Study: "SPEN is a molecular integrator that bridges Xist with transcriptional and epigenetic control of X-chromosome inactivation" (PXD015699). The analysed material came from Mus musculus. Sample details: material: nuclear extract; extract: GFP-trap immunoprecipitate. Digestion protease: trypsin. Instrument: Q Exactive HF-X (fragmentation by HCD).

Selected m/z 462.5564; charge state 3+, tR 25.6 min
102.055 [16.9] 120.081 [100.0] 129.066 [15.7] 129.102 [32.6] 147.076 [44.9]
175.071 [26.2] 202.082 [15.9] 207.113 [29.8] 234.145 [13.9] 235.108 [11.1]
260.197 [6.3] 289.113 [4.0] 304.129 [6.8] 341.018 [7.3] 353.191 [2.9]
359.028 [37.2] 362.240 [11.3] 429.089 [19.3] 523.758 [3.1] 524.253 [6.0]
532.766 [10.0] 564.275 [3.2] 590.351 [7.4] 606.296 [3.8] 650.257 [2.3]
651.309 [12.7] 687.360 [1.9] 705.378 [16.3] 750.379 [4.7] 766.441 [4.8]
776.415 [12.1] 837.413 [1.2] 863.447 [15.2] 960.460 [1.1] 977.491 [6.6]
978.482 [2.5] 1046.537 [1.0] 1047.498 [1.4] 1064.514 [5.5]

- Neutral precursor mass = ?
  With 1.00728 as the proton mass, (m/z − 1.00728) × 3 = 1384.647 Da.

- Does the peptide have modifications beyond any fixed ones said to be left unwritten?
  No modifications to list.

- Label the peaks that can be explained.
  234.145 [y2 +SK]; 362.240 [y3 +K]; 590.351 [y5 +DI]; 705.378 [y6 +D]; 353.191 [y6^2]; 776.415 [y7 +A]; 863.447 [y8 +S]; 977.491 [y9 +N]; 1064.514 [y10 +S]; 532.766 [y10^2]; 606.296 [y11^2 +F]; 175.071 [b2 +SS]; 129.102 [y1-18]; 960.460 [y9-17]; 1047.498 [y10-17]; 523.758 [y10-18^2]; 524.253 [y10-17^2]; 304.129 [b3-18]; 147.076 [a2]; 202.082 [int(SN)]; 207.113 [int(SF-28)]; 235.108 [int(SF)]; 289.113 [int(SNS)]; 120.081 [imm(F)]

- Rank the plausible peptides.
  SSFSNSADDIKSK - 0.99

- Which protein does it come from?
  Chromobox protein homolog 5 (Cbx5, Q61686), residues 92 to 104.

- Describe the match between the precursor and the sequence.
  The m/z should be 462.5563 in theory, so the error is +0.2 ppm.

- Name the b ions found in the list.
  b2.

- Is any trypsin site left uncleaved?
  Missed cleavages: 1; C-terminal to K11.